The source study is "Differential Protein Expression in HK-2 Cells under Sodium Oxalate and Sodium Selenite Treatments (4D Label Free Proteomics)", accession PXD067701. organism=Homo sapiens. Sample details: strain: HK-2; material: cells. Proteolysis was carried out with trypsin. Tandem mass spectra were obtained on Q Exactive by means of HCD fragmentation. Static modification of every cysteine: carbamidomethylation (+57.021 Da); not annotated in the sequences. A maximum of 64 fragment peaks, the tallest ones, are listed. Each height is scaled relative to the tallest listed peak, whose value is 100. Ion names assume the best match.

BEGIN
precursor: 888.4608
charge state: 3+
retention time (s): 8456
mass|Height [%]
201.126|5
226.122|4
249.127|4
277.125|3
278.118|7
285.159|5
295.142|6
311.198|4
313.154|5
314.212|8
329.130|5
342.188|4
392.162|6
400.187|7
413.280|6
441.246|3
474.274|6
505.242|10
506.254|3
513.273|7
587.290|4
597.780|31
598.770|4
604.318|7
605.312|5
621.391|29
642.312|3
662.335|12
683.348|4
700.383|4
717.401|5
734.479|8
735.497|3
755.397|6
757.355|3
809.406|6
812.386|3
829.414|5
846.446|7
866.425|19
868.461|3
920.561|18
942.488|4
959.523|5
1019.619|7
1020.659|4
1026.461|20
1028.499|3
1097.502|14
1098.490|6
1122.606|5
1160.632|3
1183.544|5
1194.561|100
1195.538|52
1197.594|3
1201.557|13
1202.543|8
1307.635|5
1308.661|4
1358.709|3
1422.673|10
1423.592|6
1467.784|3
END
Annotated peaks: y5 (621.391), y5++ (311.198), y6 +L (734.479), y7 +W (920.561), y8 +V (1019.619), b2 +EF (277.125), b4 +ID (505.242), b9 (1201.557), b12++ +PQS (757.355), b9-H2O (1183.544), a2 (249.127)
Potential peptides:
- EFIDWMHLEPQSMVWLPVLHR (confidence 90%)
Calculated mass: 2662.3189 Da
Share of listed intensity explained: 18%
Cleavages seen: 8 of 20
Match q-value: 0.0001
From protein: Utrophin (UTRN, P46939)
Species: Homo sapiens